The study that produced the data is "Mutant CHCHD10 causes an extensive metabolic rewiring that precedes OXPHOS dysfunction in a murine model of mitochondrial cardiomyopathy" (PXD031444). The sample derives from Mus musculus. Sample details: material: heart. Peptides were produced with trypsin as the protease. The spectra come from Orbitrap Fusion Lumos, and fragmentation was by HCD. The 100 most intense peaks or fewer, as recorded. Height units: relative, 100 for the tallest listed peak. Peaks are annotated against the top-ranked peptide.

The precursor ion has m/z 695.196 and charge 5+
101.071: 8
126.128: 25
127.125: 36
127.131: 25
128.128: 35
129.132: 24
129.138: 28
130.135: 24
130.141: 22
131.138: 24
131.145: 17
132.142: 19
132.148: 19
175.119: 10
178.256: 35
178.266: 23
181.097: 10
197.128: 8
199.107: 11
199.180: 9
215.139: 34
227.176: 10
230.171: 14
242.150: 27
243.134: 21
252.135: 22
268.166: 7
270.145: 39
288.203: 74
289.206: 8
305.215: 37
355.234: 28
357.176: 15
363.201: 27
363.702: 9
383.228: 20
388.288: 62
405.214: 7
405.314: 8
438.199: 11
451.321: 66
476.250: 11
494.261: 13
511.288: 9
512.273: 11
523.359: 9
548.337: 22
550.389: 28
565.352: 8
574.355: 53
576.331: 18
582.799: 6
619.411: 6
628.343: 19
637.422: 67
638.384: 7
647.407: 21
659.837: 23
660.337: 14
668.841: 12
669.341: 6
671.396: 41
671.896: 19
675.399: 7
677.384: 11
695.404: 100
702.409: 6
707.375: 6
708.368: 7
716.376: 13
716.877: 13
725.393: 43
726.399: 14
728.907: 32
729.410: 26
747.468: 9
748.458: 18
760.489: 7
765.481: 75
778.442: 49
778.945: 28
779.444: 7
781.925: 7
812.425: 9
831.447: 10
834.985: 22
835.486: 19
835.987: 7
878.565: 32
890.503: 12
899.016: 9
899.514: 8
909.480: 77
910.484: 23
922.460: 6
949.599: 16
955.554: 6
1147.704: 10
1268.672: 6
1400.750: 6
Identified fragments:
175.119 y1 +R
288.203 y2 +I
628.343 y5 +PQD
725.393 y6 +P
363.201 y6²⁺
812.425 y7 +S
909.480 y8 +P
671.396 y9²⁺ +K[+304.2071]
728.907 y10²⁺ +D
778.442 y11²⁺ +V
834.985 y12²⁺ +I
899.016 y13²⁺ +Q
955.554 y14²⁺ +L
243.134 b2 +IE
357.176 b3 +N
582.799 b7²⁺
668.841 b9²⁺ +AT
781.925 b11²⁺ +LI
708.368 y6-NH3
890.503 y13-NH3²⁺
659.837 b9-H2O²⁺
716.376 b10-H2O²⁺
215.139 a2
355.234 int ILQ
438.199 int PPQD
647.407 int VDK[+304.2071]
677.384 int EDK[+304.2071]
760.489 int IVDK[+304.2071]
101.071 imm Q
305.215 tag ion
126.128 reporter
127.125 reporter
127.131 reporter
128.128 reporter
129.132 reporter
129.138 reporter
130.135 reporter
130.141 reporter
131.138 reporter
131.145 reporter
132.142 reporter
132.148 reporter
289.206 y2 iso1
363.702 y6²⁺ iso1
660.337 b9-H2O²⁺ iso1
669.341 b9²⁺ iso1
671.896 y9²⁺ iso1
716.877 b10-H2O²⁺ iso1
726.399 y6 iso1
729.410 y10²⁺ iso1
778.945 y11²⁺ iso1
779.444 y11²⁺ iso2
835.486 y12²⁺ iso1
835.987 y12²⁺ iso2
899.514 y13²⁺ iso1
910.484 y8 iso1
Ranking:
1) IENMEDK[+304.2071]ATLILQIVDK[+304.2071]PSPPQDIR (firm)
PTMs: a TMTpro tag on K7 and a TMTpro tag on K17; Molecular formula: C141[13C]14H261N35[15N]4O47S; Theoretical neutral mass: 3470.9304 Da; Share of listed intensity explained: 56%; Backbone bonds with an ion: 16 of 24; Protein match: Myosin-binding protein C, cardiac-type (Mybpc3, O70468); Location: 1045-1069; Taxon: Mus musculus; Residues the ladder does not order: I1-E2, M4-K7, A8-T9, P21-D23